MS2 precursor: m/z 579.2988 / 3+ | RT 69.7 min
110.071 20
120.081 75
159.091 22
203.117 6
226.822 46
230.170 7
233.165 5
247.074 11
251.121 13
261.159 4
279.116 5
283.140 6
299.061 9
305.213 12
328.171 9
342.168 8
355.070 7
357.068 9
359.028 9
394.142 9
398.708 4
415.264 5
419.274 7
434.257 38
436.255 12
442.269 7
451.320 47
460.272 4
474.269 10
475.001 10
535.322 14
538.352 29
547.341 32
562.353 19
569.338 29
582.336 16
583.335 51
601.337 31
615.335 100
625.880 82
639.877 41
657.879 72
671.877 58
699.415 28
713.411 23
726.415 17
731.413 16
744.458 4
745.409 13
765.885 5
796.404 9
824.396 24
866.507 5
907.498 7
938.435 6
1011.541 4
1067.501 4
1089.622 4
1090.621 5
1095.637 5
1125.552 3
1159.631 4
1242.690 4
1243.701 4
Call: [TMTpro]-MVC[Carbamidomethyl]EWGMSK[TMTpro]
Reliability: 0.90
Next best: none
Modified residues: a TMTpro tag on the N-terminus, carbamidomethylation on C3 and a TMTpro tag on K9
Chemical formula: C63[13C]14H124N14[15N]4O20S3
Monoisotopic mass: 1734.8753 Da
Intensity explained: 16%
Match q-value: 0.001
Protein match: ATP-dependent zinc metalloprotease FtsH 1 (ftsH1, Q6MLS7)
Position in protein: 512-520
Protein's organism: Bdellovibrio bacteriovorus
Observed mass: 1734.875 Da
Residues whose order the peaks leave open: C3-E4
Fragment assignments: 159.091 [immonium W], 305.213 [intact tag], 436.255 [b1], 451.320 [y1], 535.322 [b2], 538.352 [y2], 726.415 [y4], 796.404 [a4], 824.396 [b4], 1067.501 [b6]

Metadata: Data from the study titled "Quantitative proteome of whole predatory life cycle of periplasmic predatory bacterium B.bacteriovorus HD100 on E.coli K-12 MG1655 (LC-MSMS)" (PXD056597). The material is from Bdellovibrio bacteriovorus HD100. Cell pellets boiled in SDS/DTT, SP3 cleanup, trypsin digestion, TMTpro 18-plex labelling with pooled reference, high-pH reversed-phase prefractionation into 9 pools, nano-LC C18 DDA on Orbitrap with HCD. Experimental condition: strain: HD100 and K-12 MG1655; material: cell pellet; genotype: wild type; medium: Ca/HEPES buffer. The peptides come from proteins digested with trypsin. Run on Orbitrap Fusion Lumos.